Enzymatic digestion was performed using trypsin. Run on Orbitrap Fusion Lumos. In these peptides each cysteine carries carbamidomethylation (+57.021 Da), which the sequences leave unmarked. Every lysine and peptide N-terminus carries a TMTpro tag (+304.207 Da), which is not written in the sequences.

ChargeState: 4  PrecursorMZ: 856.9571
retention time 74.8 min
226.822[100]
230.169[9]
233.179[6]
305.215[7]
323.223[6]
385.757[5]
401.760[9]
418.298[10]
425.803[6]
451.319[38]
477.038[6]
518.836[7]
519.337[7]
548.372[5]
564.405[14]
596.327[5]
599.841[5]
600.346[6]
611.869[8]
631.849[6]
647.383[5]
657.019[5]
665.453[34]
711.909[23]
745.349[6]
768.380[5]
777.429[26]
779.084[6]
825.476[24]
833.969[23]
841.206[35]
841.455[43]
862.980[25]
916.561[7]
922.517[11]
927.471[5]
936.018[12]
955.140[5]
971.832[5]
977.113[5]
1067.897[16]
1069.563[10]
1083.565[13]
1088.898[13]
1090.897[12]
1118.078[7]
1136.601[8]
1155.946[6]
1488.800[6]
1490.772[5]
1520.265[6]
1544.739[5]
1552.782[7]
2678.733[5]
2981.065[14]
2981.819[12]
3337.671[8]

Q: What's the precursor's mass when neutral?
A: (m/z − 1.00728) × 4 = 3423.799 Da.

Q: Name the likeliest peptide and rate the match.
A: IKGEGEAEMLGFYEAM[Oxidation]QNHTIK (firm, 99%)

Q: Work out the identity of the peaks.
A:
* 451.319 = y1
* 665.453 = y3
* 777.429 = b9^2
* 833.969 = b10^2
* 711.909 = b8^2
* 564.405 = y2
* 936.018 = b12^2
* 418.298 = b1
* 401.760 = y4^2
* 611.869 = b6^2
* 305.215 = intact tag
* 519.337 = b4^2 M+1
* 518.836 = b4^2
* 916.561 = y5
* 631.849 = y8^2
* 425.803 = b2^2
* 596.327 = y7^2
* 647.383 = b7^2
* 927.471 = y13-H2O^2

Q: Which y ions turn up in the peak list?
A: y1, y2, y3, y4, y5, y7 and y8.

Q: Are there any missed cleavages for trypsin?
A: missed=1; after K2.

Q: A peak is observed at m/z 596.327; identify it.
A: For m/z 596.327, the assignment is y7^2: the last 7 residues (MQNHTIK), charge 2+.

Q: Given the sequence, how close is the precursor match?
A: Calculated m/z 856.9570 implies an error of +0.1 ppm.